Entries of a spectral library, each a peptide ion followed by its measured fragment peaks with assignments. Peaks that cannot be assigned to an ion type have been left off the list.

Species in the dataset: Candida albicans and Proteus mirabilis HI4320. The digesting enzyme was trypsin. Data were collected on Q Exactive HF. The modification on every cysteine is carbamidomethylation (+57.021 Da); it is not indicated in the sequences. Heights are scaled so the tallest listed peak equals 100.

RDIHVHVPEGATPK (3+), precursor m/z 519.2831
129.102	49	y1-18
130.087	25	y1-17
147.113	33	y1
226.154	15	y2-18
230.113	11	int GAT
244.166	60	y2
261.643	10	b4^2
272.135	24	b2
284.124	38	int PEG
327.167	13	int GATP
345.216	16	y3
355.161	27	int PEGA
379.706	30	b6^2
385.221	14	b3
429.244	9	b7^2
456.208	20	int PEGAT
473.272	13	y5
494.284	15	a4
522.279	61	b4
593.352	84	a5
621.347	100	b5
681.359	16	y7-18
699.368	52	y7
730.412	10	a6
758.407	29	b6
829.481	25	a7
857.474	24	b7
Chance of being right: 99%

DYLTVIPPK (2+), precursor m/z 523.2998
129.102	24	y1-18
130.086	20	y1-17
136.075	22	Imm-Y
147.112	18	y1
187.144	11	int LT-28
197.128	12	int LT-18
215.140	14	int LT
244.165	48	y2
251.103	87	a2
279.098	23	b2
341.220	100	y3
Chance of being right: 98%

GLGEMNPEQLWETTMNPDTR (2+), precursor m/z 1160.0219
143.118	9	a2
159.092	4	Imm-W
171.113	7	b2
175.119	12	y1
187.071	14	int GE
199.108	4	int PE-28
212.103	4	int NP
227.102	10	int PE
228.134	10	b3
246.091	8	int MN
276.167	100	y2
300.157	5	int LGE
318.112	4	int GEM
329.184	6	a4
341.144	3	int NPE
355.161	26	int PEQ
357.177	8	b4
432.156	4	int GEMN
468.244	10	int PEQL
471.224	9	y4-17
488.246	28	y4
584.254	4	b6-18
602.285	15	y5
733.329	8	y6
834.383	13	y7
935.424	19	y8
1064.470	19	y9
1232.527	3	y10-18
1250.543	25	y10
1363.630	12	y11
1474.665	3	y12-17
1491.681	4	y12
Chance of being right: 99%

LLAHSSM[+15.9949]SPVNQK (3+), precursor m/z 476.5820
129.103	100	y1-18
130.087	39	y1-17
147.113	47	y1
199.180	62	a2
227.175	15	b2
257.162	15	y2-18
258.143	35	y2-17
275.172	15	y2
372.188	18	y3-17
389.214	54	y3
488.282	21	y4
585.338	49	y5
591.329	12	b6-18
609.336	12	b6
929.468	12	y9-64
Chance of being right: 99%

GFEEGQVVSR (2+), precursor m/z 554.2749
120.081	100	Imm-F
158.092	5	y1-17
175.119	22	y1
177.102	89	a2
186.088	21	int GQ
205.098	23	b2
231.098	5	int EE-28
241.083	8	int EE-18
245.126	9	y2-17
259.094	5	int EE
262.151	14	y2
285.156	12	int GQV
297.120	7	int EGQ-18
315.131	11	int EGQ
361.218	19	y3
460.288	19	y4
588.344	7	y5
645.370	45	y6
756.401	8	y7-18
774.409	32	y7
885.439	7	y8-18
903.451	20	y8
Chance of being right: 99%

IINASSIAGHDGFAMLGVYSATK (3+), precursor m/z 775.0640
120.081	37	Imm-F
129.103	37	y1-18
130.087	9	y1-17
136.076	21	Imm-Y
147.113	14	y1
199.180	100	a2
227.175	35	b2
248.161	23	y2
319.198	11	y3
341.222	16	b3
406.230	24	y4
569.293	27	y5
725.385	29	y7
838.466	15	y8
969.513	10	y9
1359.671	11	y13
Chance of being right: 99%